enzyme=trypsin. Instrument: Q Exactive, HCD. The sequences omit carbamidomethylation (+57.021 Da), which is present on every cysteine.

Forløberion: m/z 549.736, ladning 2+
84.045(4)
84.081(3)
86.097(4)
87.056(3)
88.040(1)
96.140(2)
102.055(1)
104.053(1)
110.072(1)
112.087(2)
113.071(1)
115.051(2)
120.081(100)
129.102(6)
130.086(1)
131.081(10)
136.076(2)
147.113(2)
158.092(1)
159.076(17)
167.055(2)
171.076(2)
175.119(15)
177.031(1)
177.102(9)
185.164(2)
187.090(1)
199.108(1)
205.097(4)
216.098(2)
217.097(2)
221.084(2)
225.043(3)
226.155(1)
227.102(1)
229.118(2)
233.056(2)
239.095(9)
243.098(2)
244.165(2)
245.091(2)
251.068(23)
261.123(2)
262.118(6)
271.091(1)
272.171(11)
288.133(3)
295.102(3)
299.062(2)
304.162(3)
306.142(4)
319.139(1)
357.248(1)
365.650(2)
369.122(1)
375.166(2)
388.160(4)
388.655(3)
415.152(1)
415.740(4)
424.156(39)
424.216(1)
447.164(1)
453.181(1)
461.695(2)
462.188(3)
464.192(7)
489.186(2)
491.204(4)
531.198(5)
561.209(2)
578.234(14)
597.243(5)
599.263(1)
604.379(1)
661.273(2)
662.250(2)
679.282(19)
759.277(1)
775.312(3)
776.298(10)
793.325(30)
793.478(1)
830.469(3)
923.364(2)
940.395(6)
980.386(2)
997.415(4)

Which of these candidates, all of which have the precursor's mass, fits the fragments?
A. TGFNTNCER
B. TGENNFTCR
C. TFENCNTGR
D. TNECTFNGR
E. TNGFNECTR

TGFNTNCER, option A. Matches (b and y ions) = 10 for A, 4 for B, 2 for C, 3 for D and 4 for E.

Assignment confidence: 0.99
Interpreted peaks: {"84.045": "immonium E-H2O", "87.056": "immonium N", "102.055": "immonium E", "112.087": "immonium R-NH3", "120.081": "immonium F", "131.081": "a2+", "158.092": "y1-NH3+", "159.076": "b2+", "175.119": "y1+", "177.102": "int GF-CO", "205.097": "int GF", "216.098": "int NT", "262.118": "int FN", "288.133": "b3-H2O+", "304.162": "y2+", "306.142": "b3+", "319.139": "int GFN", "388.160": "y6-H2O++", "388.655": "y6-NH3++", "447.164": "y3-NH3+", "461.695": "y7-H2O++", "462.188": "y7-NH3++", "464.192": "y3+", "561.209": "y4-NH3+", "578.234": "y4+", "661.273": "y5-H2O+", "662.250": "y5-NH3+", "679.282": "y5+", "775.312": "y6-H2O+", "776.298": "y6-NH3+", "793.325": "y6+", "923.364": "y7-NH3+", "940.395": "y7+", "980.386": "y8-NH3+", "997.415": "y8+"}